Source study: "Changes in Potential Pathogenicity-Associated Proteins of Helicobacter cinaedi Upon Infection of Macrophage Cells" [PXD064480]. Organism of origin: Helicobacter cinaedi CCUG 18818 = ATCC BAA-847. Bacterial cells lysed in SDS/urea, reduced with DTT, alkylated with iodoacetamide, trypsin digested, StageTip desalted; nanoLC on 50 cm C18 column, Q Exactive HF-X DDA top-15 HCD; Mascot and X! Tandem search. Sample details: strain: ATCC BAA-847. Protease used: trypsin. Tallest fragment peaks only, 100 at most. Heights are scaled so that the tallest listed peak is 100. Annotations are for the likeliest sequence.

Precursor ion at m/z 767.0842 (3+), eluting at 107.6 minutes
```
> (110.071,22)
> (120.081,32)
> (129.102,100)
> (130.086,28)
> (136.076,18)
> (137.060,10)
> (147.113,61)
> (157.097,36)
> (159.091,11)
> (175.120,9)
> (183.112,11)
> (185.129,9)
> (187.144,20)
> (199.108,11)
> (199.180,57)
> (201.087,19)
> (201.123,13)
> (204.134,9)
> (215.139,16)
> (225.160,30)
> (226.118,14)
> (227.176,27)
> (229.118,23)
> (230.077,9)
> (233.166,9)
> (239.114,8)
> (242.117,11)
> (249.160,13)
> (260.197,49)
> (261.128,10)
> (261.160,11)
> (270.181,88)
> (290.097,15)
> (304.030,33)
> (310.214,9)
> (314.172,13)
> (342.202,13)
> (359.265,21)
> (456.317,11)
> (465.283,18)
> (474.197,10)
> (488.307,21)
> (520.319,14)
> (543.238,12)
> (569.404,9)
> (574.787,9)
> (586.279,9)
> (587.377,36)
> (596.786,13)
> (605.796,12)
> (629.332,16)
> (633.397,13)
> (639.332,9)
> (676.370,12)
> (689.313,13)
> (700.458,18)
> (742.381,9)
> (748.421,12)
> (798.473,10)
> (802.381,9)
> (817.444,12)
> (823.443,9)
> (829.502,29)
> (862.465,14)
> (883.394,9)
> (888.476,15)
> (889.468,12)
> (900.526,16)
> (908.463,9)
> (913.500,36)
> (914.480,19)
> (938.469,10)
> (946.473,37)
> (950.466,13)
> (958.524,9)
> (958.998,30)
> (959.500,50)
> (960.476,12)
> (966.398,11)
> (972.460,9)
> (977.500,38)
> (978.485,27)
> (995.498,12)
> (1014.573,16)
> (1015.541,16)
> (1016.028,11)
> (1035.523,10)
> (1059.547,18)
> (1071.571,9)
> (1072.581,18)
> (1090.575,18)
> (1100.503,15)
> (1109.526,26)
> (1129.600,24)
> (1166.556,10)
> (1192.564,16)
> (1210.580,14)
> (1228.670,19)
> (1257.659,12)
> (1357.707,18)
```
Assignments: y1 at 147.113, y2 at 260.197, y3 at 359.265, y4 at 488.307, y5 at 587.377, y6 at 700.458, y7 at 829.502, y8 at 900.526, y9 at 1014.573, y10 at 1129.600, y11 at 1228.670, y12 at 1357.707, y16^2 at 908.463, y17^2 at 958.998, y18^2 at 1015.541, b2 at 157.097, b3 at 270.181, b10 at 1071.571, y1-NH3 at 130.086, y17-NH3^2 at 950.466, a2 at 129.102, internal AEI at 314.172, internal EIV at 342.202, y17^2 M+1 at 959.500
Likeliest peptide: GVLLTTDNKEVDNAEIVEVLK (99%)
Error: -0.5 ppm; Bonds covered: 16 of 20